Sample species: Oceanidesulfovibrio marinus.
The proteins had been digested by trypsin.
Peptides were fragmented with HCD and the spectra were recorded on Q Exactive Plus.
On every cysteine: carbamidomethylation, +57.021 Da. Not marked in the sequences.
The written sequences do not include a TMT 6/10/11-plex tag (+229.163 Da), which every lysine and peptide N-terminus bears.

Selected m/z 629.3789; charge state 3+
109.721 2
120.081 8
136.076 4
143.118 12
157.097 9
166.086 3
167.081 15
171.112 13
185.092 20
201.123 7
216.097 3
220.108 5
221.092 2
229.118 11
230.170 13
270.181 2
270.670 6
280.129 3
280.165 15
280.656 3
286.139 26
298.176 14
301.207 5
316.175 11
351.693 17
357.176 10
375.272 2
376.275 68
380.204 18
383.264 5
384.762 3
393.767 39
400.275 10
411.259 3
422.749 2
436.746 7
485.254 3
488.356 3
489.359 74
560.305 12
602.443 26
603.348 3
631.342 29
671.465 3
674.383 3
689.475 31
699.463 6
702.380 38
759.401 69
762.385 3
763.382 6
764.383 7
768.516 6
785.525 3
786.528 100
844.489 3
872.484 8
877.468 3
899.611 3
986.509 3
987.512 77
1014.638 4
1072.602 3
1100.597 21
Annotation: 376.275 is y1 +K | 489.359 is y2 +I | 602.443 is y3 +L | 689.475 is y4 +S | 786.528 is y5 +P | 393.767 is y5^2+ | 899.611 is y6 +L | 1014.638 is y7 +D | 301.207 is b1 +A | 400.275 is b2 +V | 560.305 is b3 +C | 631.342 is b4 +A | 702.380 is b5 +A | 759.401 is b6 +G | 872.484 is b7 +I | 987.512 is b8 +D | 1100.597 is b9 +L | 671.465 is y4-H2O | 768.516 is y5-H2O | 384.762 is y5-H2O^2+ | 603.348 is a4 | 674.383 is a5 | 844.489 is a7 | 1072.602 is a9 | 143.118 is GI-CO internal | 157.097 is PS-CO internal | 167.081 is PS-H2O internal | 171.112 is GI internal | 185.092 is PS internal | 201.123 is SL internal | 229.118 is ID internal | 280.165 is LPS-H2O internal | 286.139 is GID internal | 298.176 is LPS internal | 357.176 is AGID internal | 411.259 is LPSL internal | 230.170 is whole tag
Peptide: AVCAAGIDLPSLIK (confident, 99%)
Modified residues: only the fixed ones; Error: +1.9 ppm; Intensity explained: 85%; Cleavages seen: 13 of 13; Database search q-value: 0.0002; Observed mass: 1885.115 Da